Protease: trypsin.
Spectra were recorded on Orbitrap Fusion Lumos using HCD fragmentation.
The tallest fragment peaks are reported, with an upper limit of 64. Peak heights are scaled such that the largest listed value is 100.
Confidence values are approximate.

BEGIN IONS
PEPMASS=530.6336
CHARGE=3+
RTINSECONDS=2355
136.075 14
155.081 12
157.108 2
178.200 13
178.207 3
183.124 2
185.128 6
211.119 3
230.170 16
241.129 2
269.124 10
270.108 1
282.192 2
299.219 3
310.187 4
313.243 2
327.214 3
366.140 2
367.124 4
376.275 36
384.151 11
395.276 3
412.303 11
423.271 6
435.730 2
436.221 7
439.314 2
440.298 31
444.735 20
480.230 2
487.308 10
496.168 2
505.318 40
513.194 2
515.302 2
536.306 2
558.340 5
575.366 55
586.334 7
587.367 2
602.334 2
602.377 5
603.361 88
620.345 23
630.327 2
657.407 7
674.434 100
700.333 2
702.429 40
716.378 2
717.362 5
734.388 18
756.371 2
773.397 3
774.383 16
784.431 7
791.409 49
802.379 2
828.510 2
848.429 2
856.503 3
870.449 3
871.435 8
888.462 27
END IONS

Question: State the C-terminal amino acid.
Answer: K, that is, lysine.

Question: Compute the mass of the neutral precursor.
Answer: From (m/z − 1.00728) × 3 we get 1588.879 Da.

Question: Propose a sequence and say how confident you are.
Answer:
- RAVLYVPGNDEK(tmt) | 99%

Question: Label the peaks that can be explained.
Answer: 136.075 (imm. Y); 155.081 (internal-PG); 211.119 (b2-NH3); 230.170 (intact tag); 269.124 (internal-PGN); 299.219 (a3); 310.187 (b3-NH3); 327.214 (b3); 376.275 (y1); 384.151 (internal-PGND); 412.303 (a4); 423.271 (b4-NH3); 435.730 (y6-H2O++); 436.221 (y6-NH3++); 440.298 (b4); 444.735 (y6++); 487.308 (y2-H2O); 505.318 (y2); 513.194 (internal-PGNDE); 575.366 (a5); 586.334 (b5-NH3); 602.334 (y3-H2O); 603.361 (b5); 620.345 (y3); 674.434 (a6); 702.429 (b6); 716.378 (y4-H2O); 717.362 (y4-NH3); 734.388 (y4); 773.397 (y5-H2O); 774.383 (y5-NH3); 791.409 (y5); 828.510 (a8); 856.503 (b8); 870.449 (y6-H2O); 871.435 (y6-NH3); 888.462 (y6)